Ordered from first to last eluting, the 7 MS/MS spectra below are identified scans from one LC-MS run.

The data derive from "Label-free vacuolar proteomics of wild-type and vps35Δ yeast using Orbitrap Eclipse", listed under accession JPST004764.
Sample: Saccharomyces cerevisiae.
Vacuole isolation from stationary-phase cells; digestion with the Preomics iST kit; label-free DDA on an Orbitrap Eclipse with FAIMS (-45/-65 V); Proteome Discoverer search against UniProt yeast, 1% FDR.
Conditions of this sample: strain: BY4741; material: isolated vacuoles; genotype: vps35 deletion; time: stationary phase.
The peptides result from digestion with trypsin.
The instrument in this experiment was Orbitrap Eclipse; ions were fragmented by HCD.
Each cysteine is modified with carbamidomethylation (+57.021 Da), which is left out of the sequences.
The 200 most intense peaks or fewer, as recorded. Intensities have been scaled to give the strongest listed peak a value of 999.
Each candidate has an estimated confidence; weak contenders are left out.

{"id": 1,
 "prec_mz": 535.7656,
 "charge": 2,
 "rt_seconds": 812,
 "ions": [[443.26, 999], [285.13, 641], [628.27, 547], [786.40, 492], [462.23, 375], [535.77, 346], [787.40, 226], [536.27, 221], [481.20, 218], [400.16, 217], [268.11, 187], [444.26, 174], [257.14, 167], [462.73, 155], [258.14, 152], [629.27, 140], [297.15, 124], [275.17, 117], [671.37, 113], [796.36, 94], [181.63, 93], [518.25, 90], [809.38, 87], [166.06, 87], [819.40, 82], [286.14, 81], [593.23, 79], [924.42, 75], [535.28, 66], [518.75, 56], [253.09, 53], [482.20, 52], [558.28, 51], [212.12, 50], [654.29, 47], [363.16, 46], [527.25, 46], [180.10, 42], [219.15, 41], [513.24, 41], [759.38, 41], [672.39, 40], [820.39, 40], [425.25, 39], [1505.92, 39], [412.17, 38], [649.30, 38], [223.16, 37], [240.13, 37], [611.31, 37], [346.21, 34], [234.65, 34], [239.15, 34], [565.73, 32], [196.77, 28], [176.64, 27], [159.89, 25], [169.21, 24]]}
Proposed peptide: FHDLDPAQK
Match probability: 99%
Modifications: none | Matched intensity: 76% | Taxon: Saccharomyces cerevisiae | Order taken from the database: none
Labelled peaks:
internal HD: 253.09
a2: 257.14
y2: 275.17
b2: 285.13
b2 isotope: 286.14
internal PAQ: 297.15
y3: 346.21
b3: 400.16
y4-H2O: 425.25
y4: 443.26
y4 isotope: 444.26
y8^2: 462.23
y8^2 isotope: 462.73
internal HDLD: 481.20
b4: 513.24
parent-NH3^2: 527.25
parent^2: 535.77
parent^2 isotope: 536.27
y5: 558.28
b5: 628.27
b5 isotope: 629.27
y6: 671.37
y7: 786.40
y7 isotope: 787.40
b7: 796.36
b8: 924.42

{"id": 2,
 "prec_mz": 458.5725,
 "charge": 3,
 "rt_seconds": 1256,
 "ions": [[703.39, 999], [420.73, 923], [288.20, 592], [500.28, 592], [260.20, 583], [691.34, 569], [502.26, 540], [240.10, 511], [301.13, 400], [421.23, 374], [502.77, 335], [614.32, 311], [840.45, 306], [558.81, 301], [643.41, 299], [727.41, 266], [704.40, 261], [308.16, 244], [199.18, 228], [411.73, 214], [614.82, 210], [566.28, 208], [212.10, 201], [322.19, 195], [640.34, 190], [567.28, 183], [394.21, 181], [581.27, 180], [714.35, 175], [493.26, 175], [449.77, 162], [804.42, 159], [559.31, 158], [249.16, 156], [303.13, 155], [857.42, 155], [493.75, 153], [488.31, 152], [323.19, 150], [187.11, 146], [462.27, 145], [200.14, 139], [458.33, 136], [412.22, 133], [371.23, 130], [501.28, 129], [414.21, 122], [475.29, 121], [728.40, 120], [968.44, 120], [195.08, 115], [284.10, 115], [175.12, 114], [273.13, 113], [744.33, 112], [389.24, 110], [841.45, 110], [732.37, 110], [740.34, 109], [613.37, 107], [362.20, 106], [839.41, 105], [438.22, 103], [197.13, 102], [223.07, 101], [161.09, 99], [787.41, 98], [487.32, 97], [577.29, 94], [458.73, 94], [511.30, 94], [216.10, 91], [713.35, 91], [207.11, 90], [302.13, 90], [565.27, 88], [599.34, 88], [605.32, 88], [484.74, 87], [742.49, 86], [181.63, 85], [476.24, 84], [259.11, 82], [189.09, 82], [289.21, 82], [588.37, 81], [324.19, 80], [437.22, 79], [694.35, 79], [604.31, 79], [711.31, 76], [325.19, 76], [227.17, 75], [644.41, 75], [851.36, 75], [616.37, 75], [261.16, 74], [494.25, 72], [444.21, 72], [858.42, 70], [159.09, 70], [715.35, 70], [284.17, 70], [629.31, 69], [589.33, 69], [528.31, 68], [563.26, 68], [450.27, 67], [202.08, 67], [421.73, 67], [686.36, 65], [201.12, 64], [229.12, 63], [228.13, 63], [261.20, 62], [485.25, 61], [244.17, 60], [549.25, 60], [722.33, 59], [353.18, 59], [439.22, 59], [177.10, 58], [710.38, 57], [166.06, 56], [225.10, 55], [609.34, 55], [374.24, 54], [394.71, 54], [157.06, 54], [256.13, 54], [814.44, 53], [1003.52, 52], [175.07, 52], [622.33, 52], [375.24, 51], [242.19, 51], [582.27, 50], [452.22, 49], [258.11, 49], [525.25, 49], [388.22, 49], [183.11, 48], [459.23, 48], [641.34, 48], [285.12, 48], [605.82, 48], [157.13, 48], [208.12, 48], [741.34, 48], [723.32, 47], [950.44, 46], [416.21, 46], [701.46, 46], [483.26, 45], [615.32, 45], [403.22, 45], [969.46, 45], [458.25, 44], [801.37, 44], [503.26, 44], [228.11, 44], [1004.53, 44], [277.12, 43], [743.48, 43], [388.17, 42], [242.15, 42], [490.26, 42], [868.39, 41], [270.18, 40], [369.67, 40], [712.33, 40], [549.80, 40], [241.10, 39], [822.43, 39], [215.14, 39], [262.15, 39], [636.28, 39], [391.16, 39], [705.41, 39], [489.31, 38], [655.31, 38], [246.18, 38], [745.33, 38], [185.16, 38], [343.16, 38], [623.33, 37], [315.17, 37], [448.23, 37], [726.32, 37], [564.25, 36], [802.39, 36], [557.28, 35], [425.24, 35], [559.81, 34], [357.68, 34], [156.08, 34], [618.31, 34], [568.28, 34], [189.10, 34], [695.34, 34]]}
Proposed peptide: EQLYHSQVELK
Match probability: 99%
Modifications: none | Matched intensity: 36% | Taxon: Saccharomyces cerevisiae | Order taken from the database: E1-Q2, L10-K11
Labelled peaks:
b2-H2O: 240.10
b2-H2O isotope: 241.10
y2-H2O: 242.19
b2: 258.11
y2: 260.20
y2 isotope: 261.20
internal SQV: 315.17
b3-H2O: 353.18
y3-H2O: 371.23
y3: 389.24
y7-H2O^2: 411.73
internal LYH: 414.21
y7^2: 420.73
y7^2 isotope: 421.23
y7^2 2nd isotope: 421.73
internal SQVE: 444.21
internal HSQV: 452.22
y4: 488.31
y4 isotope: 489.31
y8-H2O^2: 493.26
y8-NH3^2: 493.75
y8-NH3^2 isotope: 494.25
y8^2: 502.26
y8^2 isotope: 502.77
y8^2 2nd isotope: 503.26
b9-NH3^2: 549.25
y9-H2O^2: 549.80
y9^2: 558.81
y9^2 isotope: 559.31
y9^2 2nd isotope: 559.81
y5-NH3: 599.34
y10-NH3^2: 614.32
y10-NH3^2 isotope: 614.82
y5: 616.37
y6: 703.39
y6 isotope: 704.40
y6 2nd isotope: 705.41
b6-H2O: 740.34
b6-H2O isotope: 741.34
y7: 840.45
y7 isotope: 841.45
b7-H2O: 868.39
b8-NH3: 968.44
y8: 1003.52
y8 isotope: 1004.53
Looks chimeric with: TSNIPDIR (2+, m/z 458.25): y1 175.12, b2 189.09, y2 288.20, b3 303.13, b4 416.21, y4 500.28, y5 613.37, y6 727.41, y7 814.44

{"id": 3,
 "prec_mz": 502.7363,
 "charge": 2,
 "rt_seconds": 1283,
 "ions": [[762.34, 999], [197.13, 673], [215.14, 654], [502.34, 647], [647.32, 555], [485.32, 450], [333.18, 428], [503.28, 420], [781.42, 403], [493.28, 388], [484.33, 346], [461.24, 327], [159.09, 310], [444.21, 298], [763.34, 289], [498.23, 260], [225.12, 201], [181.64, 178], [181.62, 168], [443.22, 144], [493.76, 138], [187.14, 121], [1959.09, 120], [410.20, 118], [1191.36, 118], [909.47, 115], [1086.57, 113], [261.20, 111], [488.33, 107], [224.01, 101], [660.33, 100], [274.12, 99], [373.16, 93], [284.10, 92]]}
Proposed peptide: EIDWQGEK
Match probability: 99%
Modifications: none | Matched intensity: 44% | Taxon: Saccharomyces cerevisiae | Order taken from the database: E1-I2, G6-K8
Labelled peaks:
imm. W: 159.09
a2: 215.14
b2-H2O: 225.12
y3: 333.18
y6-NH3^2: 373.16
y4-H2O: 443.22
y4-NH3: 444.21
y4: 461.24
y5: 647.32
y6: 762.34
y6 isotope: 763.34

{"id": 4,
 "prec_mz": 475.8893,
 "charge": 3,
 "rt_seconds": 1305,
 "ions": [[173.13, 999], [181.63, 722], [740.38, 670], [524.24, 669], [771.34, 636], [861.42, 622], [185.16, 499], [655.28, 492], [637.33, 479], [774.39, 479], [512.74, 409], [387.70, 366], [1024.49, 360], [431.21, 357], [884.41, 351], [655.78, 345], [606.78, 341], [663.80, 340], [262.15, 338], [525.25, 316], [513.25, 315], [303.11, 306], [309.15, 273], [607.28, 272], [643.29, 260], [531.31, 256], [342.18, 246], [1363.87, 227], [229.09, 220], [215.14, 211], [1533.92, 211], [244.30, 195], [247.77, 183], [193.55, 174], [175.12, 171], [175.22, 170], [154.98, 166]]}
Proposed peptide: VNGMYSHIYGER
Match probability: 99%
Modifications: none | Matched intensity: 56% | Taxon: Saccharomyces cerevisiae | Order taken from the database: G3-M4, Y9-E11
Labelled peaks:
y1: 175.12
internal NGM: 303.11
y6^2: 387.70
y7^2: 431.21
y8^2: 512.74
y8^2 isotope: 513.25
y4: 524.24
y4 isotope: 525.25
y10^2: 606.78
y10^2 isotope: 607.28
y5: 637.33
y11-NH3^2: 655.28
y11-NH3^2 isotope: 655.78
y11^2: 663.80
b7-H2O: 771.34
y6: 774.39
y7: 861.42
b8-H2O: 884.41
y8: 1024.49

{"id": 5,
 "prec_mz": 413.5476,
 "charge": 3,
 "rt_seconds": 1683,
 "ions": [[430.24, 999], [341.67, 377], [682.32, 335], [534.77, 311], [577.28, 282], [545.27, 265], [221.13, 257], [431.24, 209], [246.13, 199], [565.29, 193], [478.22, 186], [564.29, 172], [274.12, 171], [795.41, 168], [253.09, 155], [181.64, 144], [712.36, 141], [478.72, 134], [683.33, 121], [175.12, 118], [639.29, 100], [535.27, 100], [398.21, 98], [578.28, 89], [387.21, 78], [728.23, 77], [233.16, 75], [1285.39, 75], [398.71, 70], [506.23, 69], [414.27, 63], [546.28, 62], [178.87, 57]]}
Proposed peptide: GLLCLHDPASR
Match probability: 99%
Modifications: only the fixed ones | Matched intensity: 70% | Taxon: Saccharomyces cerevisiae | Order taken from the database: G1-L2, P8-S10
Labelled peaks:
y1: 175.12
internal LC-CO: 246.13
internal HD: 253.09
internal LC: 274.12
y6^2: 341.67
internal LLC: 387.21
y7^2: 398.21
y7^2 isotope: 398.71
y4: 430.24
y4 isotope: 431.24
y8^2: 478.22
y8^2 isotope: 478.72
y9^2: 534.77
y9^2 isotope: 535.27
y5: 545.27
y5 isotope: 546.28
y6: 682.32
y6 isotope: 683.33
y7: 795.41

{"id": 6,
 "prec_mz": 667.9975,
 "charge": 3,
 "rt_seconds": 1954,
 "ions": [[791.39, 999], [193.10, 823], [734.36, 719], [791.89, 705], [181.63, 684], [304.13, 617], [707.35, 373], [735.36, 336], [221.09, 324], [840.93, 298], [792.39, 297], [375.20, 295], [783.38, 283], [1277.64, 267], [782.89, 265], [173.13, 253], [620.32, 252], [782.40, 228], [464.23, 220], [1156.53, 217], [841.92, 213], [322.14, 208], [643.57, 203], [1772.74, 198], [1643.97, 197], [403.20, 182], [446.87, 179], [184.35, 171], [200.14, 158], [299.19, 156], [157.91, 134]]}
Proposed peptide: GYTVPAHSLDNINGVDTTK
Match probability: 90%
Modifications: none | Matched intensity: 61% | Taxon: Saccharomyces cerevisiae | Order taken from the database: G1-Y2, P5-A6, H7-I12, G14-V15, D16-K19
Labelled peaks:
a2: 193.10
b2: 221.09
b3-H2O: 304.13
b3: 322.14
b4-H2O: 403.20
y4: 464.23
y6: 620.32
y13^2: 707.35
y7: 734.36
y7 isotope: 735.36
y15^2: 791.39
y15^2 isotope: 791.89
y15^2 2nd isotope: 792.39
y16^2: 840.93

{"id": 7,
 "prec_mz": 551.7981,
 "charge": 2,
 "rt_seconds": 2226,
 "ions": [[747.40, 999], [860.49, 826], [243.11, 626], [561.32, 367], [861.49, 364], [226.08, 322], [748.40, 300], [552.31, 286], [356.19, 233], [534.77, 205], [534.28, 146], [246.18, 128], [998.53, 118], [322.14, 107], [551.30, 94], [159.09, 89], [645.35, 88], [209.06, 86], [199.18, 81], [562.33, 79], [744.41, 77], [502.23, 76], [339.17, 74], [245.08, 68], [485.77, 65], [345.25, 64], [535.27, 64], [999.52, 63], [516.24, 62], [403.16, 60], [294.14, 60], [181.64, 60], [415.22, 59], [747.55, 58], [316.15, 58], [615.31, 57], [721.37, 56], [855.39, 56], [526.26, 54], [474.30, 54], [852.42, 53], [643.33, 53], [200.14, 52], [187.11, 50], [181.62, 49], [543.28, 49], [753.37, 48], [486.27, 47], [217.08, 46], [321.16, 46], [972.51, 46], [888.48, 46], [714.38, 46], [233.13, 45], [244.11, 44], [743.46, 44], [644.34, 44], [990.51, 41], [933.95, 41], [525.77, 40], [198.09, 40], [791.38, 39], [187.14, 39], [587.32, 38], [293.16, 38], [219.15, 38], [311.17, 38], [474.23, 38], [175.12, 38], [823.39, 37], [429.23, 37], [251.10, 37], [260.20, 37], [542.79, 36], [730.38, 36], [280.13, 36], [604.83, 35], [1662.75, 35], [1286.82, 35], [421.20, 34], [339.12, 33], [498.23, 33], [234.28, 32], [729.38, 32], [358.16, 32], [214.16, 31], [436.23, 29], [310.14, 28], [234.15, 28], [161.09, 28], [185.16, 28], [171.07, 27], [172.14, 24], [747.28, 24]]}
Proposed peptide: NQLWSEVVK
Match probability: 99%
Modifications: none | Matched intensity: 58% | Taxon: Saccharomyces cerevisiae | Order taken from the database: N1-Q2, V8-K9
Labelled peaks:
imm. W: 159.09
internal SE: 217.08
b2-NH3: 226.08
b2: 243.11
b2 isotope: 244.11
y2: 246.18
internal SEV: 316.15
b3-NH3: 339.17
y3: 345.25
b3: 356.19
internal WSE: 403.16
internal SEVV: 415.22
y4: 474.30
y8-H2O^2: 485.77
y8-NH3^2: 486.27
internal WSEV: 502.23
internal LWSE: 516.24
parent-H2O^2: 542.79
parent-NH3^2: 543.28
y5: 561.32
y5 isotope: 562.33
y6-NH3: 730.38
y6: 747.40
y6 isotope: 748.40
y7: 860.49
y7 isotope: 861.49